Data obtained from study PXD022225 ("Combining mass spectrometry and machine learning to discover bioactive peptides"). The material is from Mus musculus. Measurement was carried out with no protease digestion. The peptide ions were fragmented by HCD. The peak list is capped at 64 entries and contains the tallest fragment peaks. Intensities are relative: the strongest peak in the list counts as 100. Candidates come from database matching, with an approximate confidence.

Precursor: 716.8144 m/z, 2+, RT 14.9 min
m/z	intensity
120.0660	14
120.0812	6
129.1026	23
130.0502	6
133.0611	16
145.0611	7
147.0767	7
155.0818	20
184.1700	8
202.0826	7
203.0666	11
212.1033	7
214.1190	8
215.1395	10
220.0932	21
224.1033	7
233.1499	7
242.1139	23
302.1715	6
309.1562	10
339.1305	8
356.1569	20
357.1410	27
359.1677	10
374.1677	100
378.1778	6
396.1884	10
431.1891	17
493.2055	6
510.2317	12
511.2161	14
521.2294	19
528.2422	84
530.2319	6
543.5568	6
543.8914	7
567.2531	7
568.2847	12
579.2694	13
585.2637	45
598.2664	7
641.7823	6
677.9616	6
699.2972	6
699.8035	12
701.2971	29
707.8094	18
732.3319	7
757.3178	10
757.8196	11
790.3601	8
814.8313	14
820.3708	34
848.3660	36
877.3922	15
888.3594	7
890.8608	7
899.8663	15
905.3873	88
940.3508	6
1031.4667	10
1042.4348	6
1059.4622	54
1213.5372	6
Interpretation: DSRGGGGNFGPGPGSN [0.99]
Modifications: none | Intensity explained: 78% | Backbone bonds with an ion: 10 of 15 | Organism: Mus musculus | Order not fixed by the main ion series: D1-S2, G7-N8, P13-G14
Fragment ions:
- y1 +N, 133.06
- y2 +S, 220.09
- y4 +PG, 374.17
- y5 +G, 431.19
- y6 +P, 528.24
- y7 +G, 585.26
- y8 +F, 732.33
- b2 +DS, 203.07
- b3 +R, 359.17
- b6 +GGG, 530.23
- b8 +GN, 701.30
- b9 +F, 848.37
- b10 +G, 905.39
- b12 +PG, 1059.46
- b14 +PG, 1213.54
- y2-H2O, 202.08
- y4-H2O, 356.16
- y4-NH3, 357.14
- y6-H2O, 510.23
- y6-NH3, 511.22
- y7-H2O, 567.25
- b10-NH3, 888.36
- b11-NH3^2+, 493.21
- b12-NH3, 1042.43
- b12-H2O^2+, 521.23
- b14-H2O^2+, 598.27
- b15-H2O^2+, 641.78
- a9, 820.37
- a10, 877.39
- a12, 1031.47
- p-H2O^2+, 707.81
- internal-GS, 145.06
- internal-GP, 155.08
- internal-GPG, 212.10
- internal-PGS-H2O, 224.10
- internal-PGS, 242.11
- internal-GPGP, 309.16
- internal-PGPGS, 396.19
- immonium F, 120.08